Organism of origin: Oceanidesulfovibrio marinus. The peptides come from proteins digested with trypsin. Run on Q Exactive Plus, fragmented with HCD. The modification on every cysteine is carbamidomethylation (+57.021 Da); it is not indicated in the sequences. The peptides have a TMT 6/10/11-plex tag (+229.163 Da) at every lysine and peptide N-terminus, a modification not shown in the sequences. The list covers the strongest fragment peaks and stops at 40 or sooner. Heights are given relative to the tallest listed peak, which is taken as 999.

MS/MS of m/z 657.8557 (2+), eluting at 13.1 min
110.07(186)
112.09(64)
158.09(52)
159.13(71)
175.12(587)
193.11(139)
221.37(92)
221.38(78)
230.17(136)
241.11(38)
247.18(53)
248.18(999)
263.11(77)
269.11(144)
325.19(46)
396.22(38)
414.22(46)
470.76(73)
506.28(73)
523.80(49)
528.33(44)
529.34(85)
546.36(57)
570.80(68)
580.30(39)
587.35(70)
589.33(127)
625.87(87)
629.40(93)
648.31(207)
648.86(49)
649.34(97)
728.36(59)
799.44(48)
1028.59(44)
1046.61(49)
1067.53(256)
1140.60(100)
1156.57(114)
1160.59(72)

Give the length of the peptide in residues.
It has 9 residues.

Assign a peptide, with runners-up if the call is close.
HMTEVLAER (high, 95%)

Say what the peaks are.
110.07: immonium H
112.09: immonium R-NH3
158.09: y1-NH3
175.12: y1
230.17: intact tag
414.22: b5^2
470.76: b6^2
506.28: b7^2
570.80: b8^2
587.35: y5
649.34: parent-NH3^2
728.36: b4
799.44: y7-H2O
1140.60: b8

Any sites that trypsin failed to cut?
No.